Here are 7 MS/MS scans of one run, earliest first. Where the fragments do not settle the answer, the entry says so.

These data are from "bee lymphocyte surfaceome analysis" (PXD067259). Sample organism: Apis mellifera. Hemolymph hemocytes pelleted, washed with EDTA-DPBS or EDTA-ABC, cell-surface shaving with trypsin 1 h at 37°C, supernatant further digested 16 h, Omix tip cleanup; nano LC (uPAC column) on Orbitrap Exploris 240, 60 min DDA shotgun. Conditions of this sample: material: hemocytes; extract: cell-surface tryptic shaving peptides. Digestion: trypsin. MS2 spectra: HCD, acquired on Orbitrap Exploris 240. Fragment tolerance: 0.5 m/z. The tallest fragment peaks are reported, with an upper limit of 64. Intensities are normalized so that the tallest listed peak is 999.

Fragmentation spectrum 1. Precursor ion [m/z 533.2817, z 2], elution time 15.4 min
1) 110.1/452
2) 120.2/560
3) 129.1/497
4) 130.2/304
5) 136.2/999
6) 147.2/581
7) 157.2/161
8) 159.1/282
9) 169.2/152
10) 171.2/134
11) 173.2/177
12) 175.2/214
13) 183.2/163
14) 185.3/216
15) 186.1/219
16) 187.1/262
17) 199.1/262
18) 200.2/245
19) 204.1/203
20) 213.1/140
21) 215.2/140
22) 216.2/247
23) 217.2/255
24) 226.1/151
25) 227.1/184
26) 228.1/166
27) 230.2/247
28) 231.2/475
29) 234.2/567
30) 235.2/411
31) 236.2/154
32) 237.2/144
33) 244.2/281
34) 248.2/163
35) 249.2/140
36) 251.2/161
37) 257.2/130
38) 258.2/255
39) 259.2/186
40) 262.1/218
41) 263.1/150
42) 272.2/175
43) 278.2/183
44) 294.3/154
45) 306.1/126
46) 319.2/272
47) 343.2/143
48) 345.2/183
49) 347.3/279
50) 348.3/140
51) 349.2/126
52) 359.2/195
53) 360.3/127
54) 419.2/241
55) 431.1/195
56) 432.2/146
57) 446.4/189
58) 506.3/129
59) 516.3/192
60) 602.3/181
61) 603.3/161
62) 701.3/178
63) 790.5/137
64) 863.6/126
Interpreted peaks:
147.2,y(1)+
234.2,y(2)+
347.3,y(3)+
446.4,y(4)+
790.5,y(7)+
129.1,y(1)-H2O+
216.2,y(2)-H2O+
217.2,y(2)-NH3+
258.2,b(2)-H2O+
359.2,b(3)-H2O+
602.3,b(5)-H2O+
701.3,b(6)-H2O+
248.2,a(2)+
120.2,imm. F
ID: QFTNEVLSK (0.95)

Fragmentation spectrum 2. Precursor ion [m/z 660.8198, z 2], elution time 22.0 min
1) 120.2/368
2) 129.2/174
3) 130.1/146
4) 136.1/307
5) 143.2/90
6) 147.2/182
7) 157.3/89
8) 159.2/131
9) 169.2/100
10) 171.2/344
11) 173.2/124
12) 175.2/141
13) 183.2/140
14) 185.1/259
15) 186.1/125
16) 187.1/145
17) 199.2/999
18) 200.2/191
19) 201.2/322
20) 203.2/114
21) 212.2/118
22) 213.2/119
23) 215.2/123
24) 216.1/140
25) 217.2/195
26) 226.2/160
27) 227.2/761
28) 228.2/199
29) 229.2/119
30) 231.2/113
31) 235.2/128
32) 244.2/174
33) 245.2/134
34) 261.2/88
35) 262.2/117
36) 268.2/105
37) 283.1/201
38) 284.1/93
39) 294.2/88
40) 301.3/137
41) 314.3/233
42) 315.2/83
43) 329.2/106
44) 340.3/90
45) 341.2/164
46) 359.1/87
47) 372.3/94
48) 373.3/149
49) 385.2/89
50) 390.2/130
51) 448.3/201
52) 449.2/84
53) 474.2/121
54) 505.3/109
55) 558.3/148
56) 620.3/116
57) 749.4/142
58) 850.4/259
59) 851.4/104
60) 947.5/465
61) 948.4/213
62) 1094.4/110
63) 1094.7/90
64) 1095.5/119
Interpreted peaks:
147.2,y(1)+
262.2,y(2)+
390.2,y(3)+
505.3,y(4)+
620.3,y(5)+
749.4,y(6)+
850.4,y(7)+
947.5,y(8)+
474.2,y(8)++
1094.4,y(9)+
227.2,b(2)+
129.2,y(1)-H2O+
244.2,y(2)-H2O+
372.3,y(3)-H2O+
373.3,y(3)-NH3+
199.2,a(2)+
120.2,imm. F
851.4,y(7)+ 13C
948.4,y(8)+ 13C
ID: IIFPTEDDQDK (0.99)

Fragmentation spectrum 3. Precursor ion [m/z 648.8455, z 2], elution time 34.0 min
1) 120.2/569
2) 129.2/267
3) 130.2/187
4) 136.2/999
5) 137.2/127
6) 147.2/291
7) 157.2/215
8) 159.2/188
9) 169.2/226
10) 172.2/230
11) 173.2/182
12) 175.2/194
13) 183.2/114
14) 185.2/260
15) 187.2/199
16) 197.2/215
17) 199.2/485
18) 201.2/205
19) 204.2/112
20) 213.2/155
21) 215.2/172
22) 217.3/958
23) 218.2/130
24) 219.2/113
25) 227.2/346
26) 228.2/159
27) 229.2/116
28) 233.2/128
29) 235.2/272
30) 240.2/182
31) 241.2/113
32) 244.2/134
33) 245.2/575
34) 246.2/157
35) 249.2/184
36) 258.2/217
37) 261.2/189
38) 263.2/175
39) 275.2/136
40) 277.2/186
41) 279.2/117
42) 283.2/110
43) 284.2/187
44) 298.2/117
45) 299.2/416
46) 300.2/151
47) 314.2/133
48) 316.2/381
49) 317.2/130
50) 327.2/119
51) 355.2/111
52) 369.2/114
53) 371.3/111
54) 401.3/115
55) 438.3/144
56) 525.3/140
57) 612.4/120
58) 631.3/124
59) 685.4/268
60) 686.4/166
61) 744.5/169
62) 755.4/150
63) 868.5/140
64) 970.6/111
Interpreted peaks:
147.2,y(1)+
204.2,y(2)+
275.2,y(3)+
438.3,y(4)+
525.3,y(5)+
755.4,y(7)+
868.5,y(8)+
245.2,b(2)+
316.2,b(3)+
258.2,y(3)-NH3+
227.2,b(2)-H2O+
298.2,b(3)-H2O+
217.3,a(2)+
401.3,a(4)+
136.2,imm. Y
ID: MIAILTESYAGK (0.99)

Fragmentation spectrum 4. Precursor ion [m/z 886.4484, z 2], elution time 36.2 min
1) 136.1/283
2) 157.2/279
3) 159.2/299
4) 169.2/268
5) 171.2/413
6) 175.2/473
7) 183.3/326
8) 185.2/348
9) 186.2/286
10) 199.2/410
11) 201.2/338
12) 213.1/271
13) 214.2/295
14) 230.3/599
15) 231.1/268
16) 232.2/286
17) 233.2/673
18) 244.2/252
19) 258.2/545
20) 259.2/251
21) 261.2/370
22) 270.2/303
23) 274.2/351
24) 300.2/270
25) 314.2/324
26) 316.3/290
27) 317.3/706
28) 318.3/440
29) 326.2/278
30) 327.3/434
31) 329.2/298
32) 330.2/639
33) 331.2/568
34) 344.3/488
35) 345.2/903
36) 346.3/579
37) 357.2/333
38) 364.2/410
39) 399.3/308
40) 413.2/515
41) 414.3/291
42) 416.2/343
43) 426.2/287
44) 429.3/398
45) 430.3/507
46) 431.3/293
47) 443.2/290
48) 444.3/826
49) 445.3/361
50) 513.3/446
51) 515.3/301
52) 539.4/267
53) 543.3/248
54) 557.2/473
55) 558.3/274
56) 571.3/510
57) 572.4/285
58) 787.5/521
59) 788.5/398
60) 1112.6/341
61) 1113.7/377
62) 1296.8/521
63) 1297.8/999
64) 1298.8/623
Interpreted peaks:
175.2,y(1)+
571.3,y(5)+
787.5,y(7)+
1112.6,y(10)+
1296.8,y(12)+
261.2,b(2)+
157.2,y(1)-H2O+
244.2,b(2)-NH3+
300.2,b(3)-H2O+
233.2,a(2)+
ID: IFGSAPSPLDSEPLADR (0.85)

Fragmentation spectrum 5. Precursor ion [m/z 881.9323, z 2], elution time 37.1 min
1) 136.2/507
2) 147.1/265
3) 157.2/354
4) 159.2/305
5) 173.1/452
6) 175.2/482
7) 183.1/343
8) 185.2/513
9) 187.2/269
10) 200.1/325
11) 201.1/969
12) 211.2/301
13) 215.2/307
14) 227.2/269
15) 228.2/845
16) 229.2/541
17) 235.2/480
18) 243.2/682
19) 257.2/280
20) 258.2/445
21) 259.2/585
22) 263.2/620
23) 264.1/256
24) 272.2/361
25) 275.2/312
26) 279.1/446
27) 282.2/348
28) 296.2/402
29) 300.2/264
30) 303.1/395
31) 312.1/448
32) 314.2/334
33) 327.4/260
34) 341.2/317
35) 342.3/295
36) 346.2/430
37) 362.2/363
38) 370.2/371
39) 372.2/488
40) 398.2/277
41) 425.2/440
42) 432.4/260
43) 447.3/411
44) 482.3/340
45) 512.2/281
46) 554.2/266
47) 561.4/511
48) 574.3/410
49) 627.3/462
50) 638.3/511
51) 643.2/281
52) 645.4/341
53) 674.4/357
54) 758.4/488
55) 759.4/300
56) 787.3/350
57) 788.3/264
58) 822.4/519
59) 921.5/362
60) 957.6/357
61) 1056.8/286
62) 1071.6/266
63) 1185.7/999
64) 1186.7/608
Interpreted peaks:
147.1,y(1)+
275.2,y(2)+
638.3,y(5)+
822.4,y(7)+
921.5,y(8)+
201.1,b(2)+
314.2,b(3)+
643.2,b(6)+
257.2,y(2)-H2O+
183.1,b(2)-H2O+
296.2,b(3)-H2O+
425.2,b(4)-H2O+
554.2,b(5)-H2O+
173.1,a(2)+
ID: EALEEAAQVIASM[+15.9949]EQK (0.99)

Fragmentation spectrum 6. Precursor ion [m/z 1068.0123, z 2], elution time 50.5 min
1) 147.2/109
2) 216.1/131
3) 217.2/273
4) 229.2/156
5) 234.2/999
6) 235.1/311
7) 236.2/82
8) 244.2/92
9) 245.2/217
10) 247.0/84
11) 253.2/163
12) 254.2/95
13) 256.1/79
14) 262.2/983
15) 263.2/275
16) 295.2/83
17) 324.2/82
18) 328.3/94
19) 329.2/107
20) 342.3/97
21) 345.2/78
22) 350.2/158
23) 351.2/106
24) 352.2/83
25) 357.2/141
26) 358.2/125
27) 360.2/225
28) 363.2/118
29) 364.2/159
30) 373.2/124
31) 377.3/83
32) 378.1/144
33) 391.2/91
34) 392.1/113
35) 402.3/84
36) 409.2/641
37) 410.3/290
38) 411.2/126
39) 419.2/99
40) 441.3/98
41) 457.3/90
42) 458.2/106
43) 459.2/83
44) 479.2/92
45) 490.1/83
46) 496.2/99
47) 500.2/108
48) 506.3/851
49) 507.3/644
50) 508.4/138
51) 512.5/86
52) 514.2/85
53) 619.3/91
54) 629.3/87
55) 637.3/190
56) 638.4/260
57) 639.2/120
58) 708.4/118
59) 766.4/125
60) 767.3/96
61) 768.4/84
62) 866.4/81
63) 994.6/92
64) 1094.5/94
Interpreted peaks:
147.2,y(1)+
506.3,y(4)+
637.3,y(5)+
766.4,y(6)+
496.2,b(4)+
619.3,y(5)-H2O+
479.2,b(4)-NH3+
234.2,a(2)+
244.2,b(2)-H2O+ or y(2)-H2O+
262.2,y(2)+ or b(2)+
391.2,b(3)-H2O+ or y(3)-H2O+
392.1,b(3)-NH3+ or y(3)-NH3+
409.2,y(3)+ or b(3)+
ID: NFFSQFGTIVEVEMPFDK (0.90)

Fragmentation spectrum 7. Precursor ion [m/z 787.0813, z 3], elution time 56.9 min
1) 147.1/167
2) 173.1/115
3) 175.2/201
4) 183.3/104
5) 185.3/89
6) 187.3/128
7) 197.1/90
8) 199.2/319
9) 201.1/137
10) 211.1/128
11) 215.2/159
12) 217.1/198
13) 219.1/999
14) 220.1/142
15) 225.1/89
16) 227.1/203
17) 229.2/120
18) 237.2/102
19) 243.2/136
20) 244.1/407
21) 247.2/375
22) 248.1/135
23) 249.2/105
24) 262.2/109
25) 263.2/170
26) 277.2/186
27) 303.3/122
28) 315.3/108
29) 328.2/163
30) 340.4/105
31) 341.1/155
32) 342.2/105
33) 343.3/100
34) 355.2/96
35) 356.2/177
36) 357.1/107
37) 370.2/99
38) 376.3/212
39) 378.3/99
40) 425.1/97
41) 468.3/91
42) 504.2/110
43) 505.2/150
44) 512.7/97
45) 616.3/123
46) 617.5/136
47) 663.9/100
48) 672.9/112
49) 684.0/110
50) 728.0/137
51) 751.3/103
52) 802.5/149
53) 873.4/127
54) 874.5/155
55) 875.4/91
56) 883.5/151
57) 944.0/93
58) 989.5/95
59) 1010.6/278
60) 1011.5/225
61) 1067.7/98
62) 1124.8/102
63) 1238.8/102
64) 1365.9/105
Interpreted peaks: none
ID: unidentified